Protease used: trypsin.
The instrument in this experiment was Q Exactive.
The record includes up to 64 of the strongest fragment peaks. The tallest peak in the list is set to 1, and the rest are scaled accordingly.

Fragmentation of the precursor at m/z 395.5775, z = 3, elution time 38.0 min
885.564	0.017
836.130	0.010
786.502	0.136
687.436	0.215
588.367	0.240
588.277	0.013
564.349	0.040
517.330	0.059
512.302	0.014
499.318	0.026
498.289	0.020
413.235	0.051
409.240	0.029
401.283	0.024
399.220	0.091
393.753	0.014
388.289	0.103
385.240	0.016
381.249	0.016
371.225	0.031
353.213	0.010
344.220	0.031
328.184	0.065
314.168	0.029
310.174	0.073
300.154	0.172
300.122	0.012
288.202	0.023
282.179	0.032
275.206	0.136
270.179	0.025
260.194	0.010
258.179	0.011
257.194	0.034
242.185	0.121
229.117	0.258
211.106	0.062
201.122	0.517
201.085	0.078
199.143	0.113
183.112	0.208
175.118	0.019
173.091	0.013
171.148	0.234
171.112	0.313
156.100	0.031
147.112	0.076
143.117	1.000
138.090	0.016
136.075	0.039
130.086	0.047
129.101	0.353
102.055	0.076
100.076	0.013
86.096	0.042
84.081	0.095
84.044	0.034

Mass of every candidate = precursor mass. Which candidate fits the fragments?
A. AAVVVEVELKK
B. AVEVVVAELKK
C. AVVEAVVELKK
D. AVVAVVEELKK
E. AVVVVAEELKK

Answer: B (AVEVVVAELKK). Matched b and y fragment ions: 4 for A, 14 for B, 9 for C, 6 for D and 6 for E.

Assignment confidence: firm
Labelled peaks: 84.044 (imm E-18), 84.081 (imm K-17), 86.096 (imm L/I), 102.055 (imm E), 129.101 (y(1)-18), 130.086 (y(1)-17), 143.117 (a(2)), 147.112 (y(1)), 171.112 (b(2)), 171.148 (int. VV-28), 173.091 (int. AE-28), 199.143 (int. VV), 201.085 (int. AE), 201.122 (int. VE-28), 211.106 (int. VE-18), 229.117 (int. VE), 242.185 (int. LK), 257.194 (y(2)-18), 258.179 (y(2)-17), 270.179 (int. VVA), 275.206 (y(2)), 300.154 (b(3)), 310.174 (int. VEV-18), 314.168 (int. AEL), 328.184 (int. VEV), 344.220 (y(6)(2+)), 371.225 (a(4)), 385.240 (y(7)-17(2+)), 388.289 (y(3)), 393.753 (y(7)(2+)), 399.220 (b(4)), 413.235 (int. VAEL), 498.289 (b(5)), 499.318 (y(4)-18), 517.330 (y(4)), 588.367 (y(5)), 687.436 (y(6)), 786.502 (y(7)), 885.564 (y(8))